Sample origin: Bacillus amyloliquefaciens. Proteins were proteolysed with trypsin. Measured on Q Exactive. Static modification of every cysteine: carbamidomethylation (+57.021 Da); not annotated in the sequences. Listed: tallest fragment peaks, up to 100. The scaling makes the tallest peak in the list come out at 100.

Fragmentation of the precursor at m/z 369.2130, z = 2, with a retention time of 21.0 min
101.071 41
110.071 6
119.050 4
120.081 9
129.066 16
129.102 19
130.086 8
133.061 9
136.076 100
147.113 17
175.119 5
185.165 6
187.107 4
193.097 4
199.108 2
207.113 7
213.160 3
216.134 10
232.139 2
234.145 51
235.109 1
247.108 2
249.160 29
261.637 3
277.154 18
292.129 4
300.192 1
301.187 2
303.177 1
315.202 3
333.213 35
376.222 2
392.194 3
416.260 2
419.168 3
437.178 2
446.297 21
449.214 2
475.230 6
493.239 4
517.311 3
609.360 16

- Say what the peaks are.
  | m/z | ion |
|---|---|
| 147.113 | y1 |
| 234.145 | y2 |
| 333.213 | y3 |
| 446.297 | y4 |
| 609.360 | y5 |
| 129.066 | b2 |
| 292.129 | b3 |
| 129.102 | y1-H2O |
| 130.086 | y1-NH3 |
| 216.134 | y2-H2O |
| 315.202 | y3-H2O |
| 101.071 | a2 |
| 185.165 | int. IV-CO |
| 187.107 | int. VS |
| 207.113 | int. AY-CO |
| 213.160 | int. IV |
| 235.109 | int. AY |
| 249.160 | int. YI-CO |
| 277.154 | int. YI |
| 300.192 | int. IVS |
| 376.222 | int. YIV |
| 136.076 | Imm-Y |

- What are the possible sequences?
  GAYIVSK - 0.99

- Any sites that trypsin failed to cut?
  Missed sites: 0.